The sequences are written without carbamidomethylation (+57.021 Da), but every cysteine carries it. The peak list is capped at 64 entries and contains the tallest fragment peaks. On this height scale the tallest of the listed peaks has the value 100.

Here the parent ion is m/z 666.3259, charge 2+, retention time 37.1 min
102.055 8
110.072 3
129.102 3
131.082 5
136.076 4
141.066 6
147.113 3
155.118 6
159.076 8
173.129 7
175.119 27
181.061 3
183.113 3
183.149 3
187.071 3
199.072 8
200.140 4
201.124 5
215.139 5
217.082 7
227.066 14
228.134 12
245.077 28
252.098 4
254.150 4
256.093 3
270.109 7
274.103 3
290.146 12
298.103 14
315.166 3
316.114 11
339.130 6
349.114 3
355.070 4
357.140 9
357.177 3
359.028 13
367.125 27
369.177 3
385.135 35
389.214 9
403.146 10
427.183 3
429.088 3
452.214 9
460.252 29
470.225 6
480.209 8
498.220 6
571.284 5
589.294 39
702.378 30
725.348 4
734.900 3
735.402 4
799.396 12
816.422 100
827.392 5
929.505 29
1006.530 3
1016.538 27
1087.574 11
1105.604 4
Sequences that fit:
- EDASINLEAVDR (prob. 99%)
PTMs: none; Formula: C54H90N16O23; Calculated monoisotopic mass: 1330.6365 Da; Error: +0.6 ppm; Matched intensity: 77%; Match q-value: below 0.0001; Protein match: Urease accessory protein UreG (ureG, Q0KCP3); Protein positions: 83-94; Measured neutral mass: 1330.637 Da; Order not fixed by the main ion series: E1-D2
Explained peaks:
102.055 8 a_1
110.072 3 ?
129.102 3 ?
131.082 5 int. AS-CO
136.076 4 ?
141.066 6 int. AS-H2O
147.113 3 ?
155.118 6 ?
159.076 8 int. AS
173.129 7 int. SI-CO
175.119 27 y_1
181.061 3 ?
183.113 3 int. SI-H2O
183.149 3 ?
187.071 3 int. DA
199.072 8 ?
200.140 4 int. IN-CO
201.124 5 int. SI
215.139 5 ?
217.082 7 a_2
227.066 14 b_2-H2O
228.134 12 int. IN
245.077 28 b_2
252.098 4 ?
254.150 4 ?
256.093 3 int. DAS-H2O
270.109 7 ?
274.103 3 int. DAS
290.146 12 y_2
298.103 14 b_3-H2O
315.166 3 int. SIN
316.114 11 b_3
339.130 6 ?
349.114 3 ?
355.070 4 ?
357.140 9 ?
357.177 3 int. NLE
359.028 13 ?
367.125 27 ?
369.177 3 ?
385.135 35 b_4-H2O
389.214 9 y_3
403.146 10 b_4
427.183 3 ?
429.088 3 ?
452.214 9 ?
460.252 29 y_4
470.225 6 ?
480.209 8 ?
498.220 6 b_5-H2O
571.284 5 y_5-H2O
589.294 39 y_5
702.378 30 y_6
725.348 4 b_7-H2O
734.900 3 ?
735.402 4 ?
799.396 12 y_7-NH3
816.422 100 y_7
827.392 5 ?
929.505 29 y_8
1006.530 3 ?
1016.538 27 y_9
1087.574 11 y_10
1105.604 4 ?

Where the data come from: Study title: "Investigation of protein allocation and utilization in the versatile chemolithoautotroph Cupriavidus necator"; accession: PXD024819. The sample comes from Cupriavidus necator H16. Sample conditions: strain: H16 (DSM 428); genome: GCA_000009285.2; material: whole cells; setting: chemostat steady state; medium: minimal medium, ammonium limitation (fructose carbon source); dilution rate: 0.25 per hour. Proteins were proteolysed with trypsin. The measurements used Q Exactive HF as the mass spectrometer and HCD for fragmentation.